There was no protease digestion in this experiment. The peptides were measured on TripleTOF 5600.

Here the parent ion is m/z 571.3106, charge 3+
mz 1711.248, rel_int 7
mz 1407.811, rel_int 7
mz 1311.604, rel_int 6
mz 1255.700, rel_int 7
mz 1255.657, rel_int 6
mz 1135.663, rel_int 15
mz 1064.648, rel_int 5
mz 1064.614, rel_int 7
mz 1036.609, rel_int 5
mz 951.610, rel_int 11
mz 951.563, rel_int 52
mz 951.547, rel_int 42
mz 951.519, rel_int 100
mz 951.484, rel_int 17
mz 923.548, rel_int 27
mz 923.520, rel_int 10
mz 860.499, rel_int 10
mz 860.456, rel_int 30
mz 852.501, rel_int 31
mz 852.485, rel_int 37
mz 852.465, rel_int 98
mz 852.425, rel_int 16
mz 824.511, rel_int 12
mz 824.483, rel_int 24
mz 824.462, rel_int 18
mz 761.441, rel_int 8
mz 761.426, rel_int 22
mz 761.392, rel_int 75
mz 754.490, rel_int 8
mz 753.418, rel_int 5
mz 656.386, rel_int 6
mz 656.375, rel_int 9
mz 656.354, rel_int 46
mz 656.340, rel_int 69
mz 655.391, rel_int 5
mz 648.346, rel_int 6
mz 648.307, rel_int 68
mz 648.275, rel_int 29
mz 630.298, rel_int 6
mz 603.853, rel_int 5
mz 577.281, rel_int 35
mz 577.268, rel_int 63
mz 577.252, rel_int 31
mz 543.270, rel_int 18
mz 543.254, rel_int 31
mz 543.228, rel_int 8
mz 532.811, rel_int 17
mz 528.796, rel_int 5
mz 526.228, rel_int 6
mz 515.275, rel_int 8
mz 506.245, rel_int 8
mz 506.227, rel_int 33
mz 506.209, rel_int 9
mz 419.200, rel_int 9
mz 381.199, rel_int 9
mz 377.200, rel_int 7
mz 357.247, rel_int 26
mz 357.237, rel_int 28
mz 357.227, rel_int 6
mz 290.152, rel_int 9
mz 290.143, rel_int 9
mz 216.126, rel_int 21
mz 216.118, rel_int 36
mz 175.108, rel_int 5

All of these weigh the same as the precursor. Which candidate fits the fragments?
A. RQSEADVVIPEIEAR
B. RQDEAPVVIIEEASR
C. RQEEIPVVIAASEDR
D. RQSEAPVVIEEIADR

C, namely RQEEIPVVIAASEDR. b and y ions matched: 0 for A, 0 for B, 19 for C and 1 for D.

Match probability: 0.99
Fragment matches: y(2)+ at 290.143; y(3)+ at 419.200; y(4)+ at 506.227; y(5)+ at 577.252; y(6)+ at 648.307; y(7)+ at 761.392; y(7)++ at 381.199; y(8)+ at 860.456; y(10)++ at 528.796; b(4)+ at 543.254; b(5)+ at 656.340; b(6)+ at 753.418; b(6)++ at 377.200; b(7)+ at 852.465; b(8)+ at 951.519; b(9)+ at 1064.614; b(9)++ at 532.811; b(10)+ at 1135.663; b(11)++ at 603.853; y(6)-H2O+ at 630.298; b(4)-NH3+ at 526.228; a(7)+ at 824.462; a(8)+ at 923.548